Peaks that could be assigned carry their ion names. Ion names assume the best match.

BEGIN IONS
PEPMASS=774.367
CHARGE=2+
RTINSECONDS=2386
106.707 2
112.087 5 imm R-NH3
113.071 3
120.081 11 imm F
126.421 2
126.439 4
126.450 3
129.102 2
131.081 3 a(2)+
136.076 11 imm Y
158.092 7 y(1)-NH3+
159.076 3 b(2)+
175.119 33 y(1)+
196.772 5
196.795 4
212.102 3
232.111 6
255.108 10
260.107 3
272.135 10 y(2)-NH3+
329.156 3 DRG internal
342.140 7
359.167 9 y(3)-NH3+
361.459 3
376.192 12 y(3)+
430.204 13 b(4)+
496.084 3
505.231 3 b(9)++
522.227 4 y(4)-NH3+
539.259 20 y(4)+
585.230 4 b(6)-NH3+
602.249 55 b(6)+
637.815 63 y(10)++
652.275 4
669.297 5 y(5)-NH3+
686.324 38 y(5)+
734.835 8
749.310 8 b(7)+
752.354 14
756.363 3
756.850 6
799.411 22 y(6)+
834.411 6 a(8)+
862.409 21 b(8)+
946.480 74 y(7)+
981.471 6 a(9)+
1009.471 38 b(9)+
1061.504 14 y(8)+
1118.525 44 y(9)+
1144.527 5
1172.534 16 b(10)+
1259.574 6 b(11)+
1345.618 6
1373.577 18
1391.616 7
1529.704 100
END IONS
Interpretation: GTDRGDFIFYSNR [0.99]
Chemical formula: C68H98N20O22
Explained intensity: 71%
Backbone bonds with an ion: 11 of 12
Protein: uracil phosphoribosyltransferase (SMACR_07016, A0A8S8ZFL1)
Measured neutral mass: 1546.719 Da
Residues whose order the peaks leave open: G1-T2

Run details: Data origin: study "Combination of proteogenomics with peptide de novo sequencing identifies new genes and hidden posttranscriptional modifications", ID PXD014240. The analysed material came from Sordaria macrospora. Recorded for this sample: strain: R19027 (wild type); genotype: wild type; genome: PRJNA391581; material: mycelium; time: 7 days; medium: BMM liquid medium; method: trypsin digestion, pH 8. Proteolytic enzyme: trypsin.